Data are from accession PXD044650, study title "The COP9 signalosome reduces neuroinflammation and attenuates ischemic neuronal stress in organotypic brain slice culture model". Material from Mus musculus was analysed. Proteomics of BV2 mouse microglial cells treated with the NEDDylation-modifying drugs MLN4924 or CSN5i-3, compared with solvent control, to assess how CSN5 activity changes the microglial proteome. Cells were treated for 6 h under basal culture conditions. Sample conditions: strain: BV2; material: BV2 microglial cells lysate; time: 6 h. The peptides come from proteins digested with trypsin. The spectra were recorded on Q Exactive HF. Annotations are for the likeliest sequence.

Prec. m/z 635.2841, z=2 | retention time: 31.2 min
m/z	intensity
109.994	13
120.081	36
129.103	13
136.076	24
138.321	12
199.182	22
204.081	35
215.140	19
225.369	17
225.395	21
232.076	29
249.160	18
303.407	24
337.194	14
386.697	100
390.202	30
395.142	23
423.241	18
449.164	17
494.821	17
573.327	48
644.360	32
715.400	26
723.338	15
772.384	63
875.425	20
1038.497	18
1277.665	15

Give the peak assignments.
573.327: y5
644.360: y6 +A
715.400: y7 +A
875.425: y8 +C(+57.02)
1038.497: y9 +Y
232.076: b2 +C(+57.02)A
395.142: b3 +Y
129.103: y1-H2O
204.081: a2
136.076: imm. Y

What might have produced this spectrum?
C(+57.02)AYC(+57.02)AAPITDK (99%)

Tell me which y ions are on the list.
y5, y6, y7, y8 and y9.

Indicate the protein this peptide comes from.
Leupaxin (Lpxn, Q99N69), residues 211 to 221.